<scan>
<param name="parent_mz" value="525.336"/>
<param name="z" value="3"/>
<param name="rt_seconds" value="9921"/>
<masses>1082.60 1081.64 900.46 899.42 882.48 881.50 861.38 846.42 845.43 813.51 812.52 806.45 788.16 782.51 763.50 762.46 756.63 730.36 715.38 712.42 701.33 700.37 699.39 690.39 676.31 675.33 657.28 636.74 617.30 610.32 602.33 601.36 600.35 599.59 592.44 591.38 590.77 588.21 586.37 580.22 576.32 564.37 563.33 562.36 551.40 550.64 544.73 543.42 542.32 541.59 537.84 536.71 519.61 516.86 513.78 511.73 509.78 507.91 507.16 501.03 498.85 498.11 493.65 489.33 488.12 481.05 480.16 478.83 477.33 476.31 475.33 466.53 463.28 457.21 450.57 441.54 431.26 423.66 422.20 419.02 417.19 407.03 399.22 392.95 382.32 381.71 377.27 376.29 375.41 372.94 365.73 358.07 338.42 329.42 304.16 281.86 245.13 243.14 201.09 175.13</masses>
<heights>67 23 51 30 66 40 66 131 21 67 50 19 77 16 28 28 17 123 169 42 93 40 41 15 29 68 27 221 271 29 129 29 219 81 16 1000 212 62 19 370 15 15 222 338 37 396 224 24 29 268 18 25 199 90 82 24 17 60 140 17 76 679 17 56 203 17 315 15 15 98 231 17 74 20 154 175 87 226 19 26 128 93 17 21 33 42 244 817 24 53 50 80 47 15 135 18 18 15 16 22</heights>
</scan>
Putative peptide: (tmt)-ILENISLSVK(tmt)
Match probability: 0.99
Monoisotopic mass: 1572.9856 Da; Matched intensity: 43%; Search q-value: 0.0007; From protein: Pleckstrin homology domain-containing family M member 2 (PLEKHM2, Q8IWE5); Species: Homo sapiens; Measured neutral mass: 1572.986 Da; Order not fixed by the main ion series: I1-N4
Assigned peaks:
| m/z | ion |
|---|---|
| 376.29 | y1 |
| 498.11 | b7-H2O^2 |
| 550.64 | b8^2 |
| 562.36 | y3 |
| 541.59 | b8-H2O^2 |
| 377.27 | y1 isotope |
| 475.33 | y2 |
| 600.35 | b9^2 |
| 590.77 | b9-H2O^2 |
| 519.61 | precursor-H2O^3 |
| 441.54 | b6-H2O^2 |
| 450.57 | b6^2 |
| 507.16 | b7^2 |
| 476.31 | y2 isotope |
| 407.03 | b5^2 |
| 675.33 | y4 |
| 812.52 | b5 |
| 381.71 | y5^2 |
| 699.39 | b4 |
| 881.50 | b6-H2O |
| 899.42 | b6 |
| 676.31 | y4 isotope |
| 762.46 | y5 |
| 1081.64 | b8-H2O |

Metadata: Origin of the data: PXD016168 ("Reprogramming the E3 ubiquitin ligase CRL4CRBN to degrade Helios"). The material is from Homo sapiens. The sample: run type: fraction series; strain: Jurkat; material: cells; health: T-cell acute lymphoblastic leukemia cell line; time: 4 hours; tmt channels: vehicle (DMSO) x3, ALV1 1 µM, ALV2 1 µM; fraction: 1. Digestion protease: trypsin. For these measurements the instrument was Orbitrap Fusion Lumos and fragmentation was done by CID. Fragment masses are of low resolution, good to about 0.5 m/z.